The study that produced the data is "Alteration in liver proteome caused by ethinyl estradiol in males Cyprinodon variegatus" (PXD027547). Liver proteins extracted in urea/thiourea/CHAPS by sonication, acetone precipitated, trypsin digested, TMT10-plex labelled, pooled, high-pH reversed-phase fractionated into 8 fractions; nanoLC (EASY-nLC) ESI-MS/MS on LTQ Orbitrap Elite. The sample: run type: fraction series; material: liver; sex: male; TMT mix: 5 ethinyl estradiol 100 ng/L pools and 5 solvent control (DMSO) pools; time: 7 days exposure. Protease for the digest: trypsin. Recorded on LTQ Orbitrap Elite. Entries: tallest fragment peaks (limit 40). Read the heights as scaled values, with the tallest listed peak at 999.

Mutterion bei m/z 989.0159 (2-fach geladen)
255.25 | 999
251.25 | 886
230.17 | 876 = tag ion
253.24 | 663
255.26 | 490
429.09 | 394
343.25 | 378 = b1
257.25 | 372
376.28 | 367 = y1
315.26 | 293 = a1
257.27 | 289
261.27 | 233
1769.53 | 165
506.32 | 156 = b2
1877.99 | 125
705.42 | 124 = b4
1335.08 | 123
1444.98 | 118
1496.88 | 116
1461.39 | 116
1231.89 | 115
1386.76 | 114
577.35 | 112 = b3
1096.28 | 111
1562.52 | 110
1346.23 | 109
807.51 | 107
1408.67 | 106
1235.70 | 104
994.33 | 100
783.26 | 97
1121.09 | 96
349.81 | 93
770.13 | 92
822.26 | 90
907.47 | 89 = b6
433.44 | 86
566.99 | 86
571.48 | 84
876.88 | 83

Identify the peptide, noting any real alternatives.
[TMT6plex]-IYAQSDSESEYVK[TMT6plex] (near certain)

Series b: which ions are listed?
b1, b2, b3, b4 and b6.

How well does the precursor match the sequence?
Calculation gives m/z 989.0145, hence an error of +1.4 ppm.